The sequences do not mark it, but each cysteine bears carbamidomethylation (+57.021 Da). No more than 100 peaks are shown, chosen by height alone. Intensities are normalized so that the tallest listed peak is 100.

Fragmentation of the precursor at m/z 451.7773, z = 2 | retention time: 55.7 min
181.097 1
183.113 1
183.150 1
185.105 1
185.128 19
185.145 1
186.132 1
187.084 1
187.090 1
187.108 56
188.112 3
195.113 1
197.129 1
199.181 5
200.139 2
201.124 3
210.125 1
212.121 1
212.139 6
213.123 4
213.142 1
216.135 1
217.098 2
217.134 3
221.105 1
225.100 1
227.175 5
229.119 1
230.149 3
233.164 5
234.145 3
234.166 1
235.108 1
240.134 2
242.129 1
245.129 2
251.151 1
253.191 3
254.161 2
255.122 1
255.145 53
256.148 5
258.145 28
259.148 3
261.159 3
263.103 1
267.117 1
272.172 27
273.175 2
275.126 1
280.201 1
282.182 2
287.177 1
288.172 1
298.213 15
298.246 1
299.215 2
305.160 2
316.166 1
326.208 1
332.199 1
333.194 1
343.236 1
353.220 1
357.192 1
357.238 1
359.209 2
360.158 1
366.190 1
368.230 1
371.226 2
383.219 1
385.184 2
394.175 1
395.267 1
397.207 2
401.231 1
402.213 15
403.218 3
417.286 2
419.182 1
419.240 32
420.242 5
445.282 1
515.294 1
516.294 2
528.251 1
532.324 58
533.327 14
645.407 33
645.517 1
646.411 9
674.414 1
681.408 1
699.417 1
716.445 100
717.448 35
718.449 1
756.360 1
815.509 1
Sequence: SVALLFPR
Chance of being right: 0.99
Calculated mass: 901.5385 Da
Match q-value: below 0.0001
Protein match: Uncharacterized protein (LMXM_13_1050, E9APC9)
Position in protein: 165-172
Order not fixed by the main ion series: P7-R8
Fragment matches: 716.445 (y6); 532.324 (y4); 187.108 (b2); 255.145 (y2-NH3); 717.448 (y6 iso1); 645.407 (y5); 419.240 (y3); 258.145 (b3); 272.172 (y2); 185.128 (internal AL); 402.213 (y3-NH3); 298.213 (internal ALL); 533.327 (y4 iso1); 646.411 (y5 iso1); 420.242 (y3 iso1); 227.175 (internal LL); 256.148 (y2-NH3 iso1); 233.164 (internal LF-CO); 199.181 (internal LL-CO); 188.112 (b2 iso1); 403.218 (y3-NH3 iso1); 217.134 (internal FP-CO); 230.149 (a3); 259.148 (b3 iso1); 261.159 (internal LF); 299.215 (internal ALL iso1); 245.129 (internal FP); 273.175 (y2 iso1); 371.226 (b4); 240.134 (b3-H2O); 254.161 (y2-H2O); 401.231 (y3-H2O); 343.236 (a4); 445.282 (internal ALLF); 718.449 (y6 iso2); 699.417 (y6-NH3); 515.294 (y4-NH3); 186.132 (internal AL iso1); 353.220 (b4-H2O); 815.509 (y7); 234.166 (internal LF-CO iso1)

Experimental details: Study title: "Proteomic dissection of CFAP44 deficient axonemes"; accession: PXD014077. The sample under study is from Leishmania mexicana MHOM/GT/2001/U1103. Sample conditions: strain: MHOM/GT/2001/U1103 Cas9 T7; material: flagellar skeletons (axonemes) of promastigotes; genotype: parental (Cas9 T7); extract: detergent- and salt-insoluble flagellar skeleton fraction. The digesting enzyme was trypsin. Acquired on Q Exactive with HCD.